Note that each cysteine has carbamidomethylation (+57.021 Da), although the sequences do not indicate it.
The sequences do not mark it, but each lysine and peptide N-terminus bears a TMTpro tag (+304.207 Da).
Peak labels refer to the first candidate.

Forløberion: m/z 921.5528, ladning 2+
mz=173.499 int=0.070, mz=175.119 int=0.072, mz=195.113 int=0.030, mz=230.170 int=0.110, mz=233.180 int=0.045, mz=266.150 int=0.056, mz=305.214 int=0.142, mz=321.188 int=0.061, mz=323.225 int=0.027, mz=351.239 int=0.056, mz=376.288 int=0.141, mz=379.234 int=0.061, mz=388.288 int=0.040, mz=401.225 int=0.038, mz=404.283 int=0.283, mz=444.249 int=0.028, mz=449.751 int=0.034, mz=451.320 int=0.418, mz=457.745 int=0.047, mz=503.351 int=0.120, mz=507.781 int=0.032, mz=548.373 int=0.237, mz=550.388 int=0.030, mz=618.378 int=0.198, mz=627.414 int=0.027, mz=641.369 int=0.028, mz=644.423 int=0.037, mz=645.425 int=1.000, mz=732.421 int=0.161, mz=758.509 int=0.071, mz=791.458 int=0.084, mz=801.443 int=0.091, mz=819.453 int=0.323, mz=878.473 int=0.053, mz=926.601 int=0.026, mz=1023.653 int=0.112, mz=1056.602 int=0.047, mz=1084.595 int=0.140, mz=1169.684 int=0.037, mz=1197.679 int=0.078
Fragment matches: 451.320 y1 +K, 548.373 y2 +P, 645.425 y3 +P, 758.509 y4 +L, 926.601 y6 +PA, 1023.653 y7 +P, 404.283 b1 +V, 503.351 b2 +V, 618.378 b3 +D, 732.421 b4 +N, 819.453 b5 +S, 1084.595 b8 +PPA, 1197.679 b9 +L, 627.414 y3-H2O, 801.443 b5-H2O, 376.288 a1, 791.458 a5, 1056.602 a8, 1169.684 a9, 195.113 int(PP), 266.150 int(PPA), 379.234 int(PPAL), 305.214 intact tag
ID: VVDNSPPALPPK (99%)
Formula: C72[13C]14H142N16[15N]4O23
Precursor mass error: +0.1 ppm
Matched intensity: 83%
Backbone bonds with an ion: 10 of 11
Observed mass: 1841.091 Da
Residues the ladder does not order: P7-A8

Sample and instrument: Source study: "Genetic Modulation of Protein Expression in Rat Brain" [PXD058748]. Sample organism: Rattus norvegicus. Experimental condition: material: whole brain. Proteins were cut into peptides with trypsin. These are HCD spectra acquired on Orbitrap Fusion.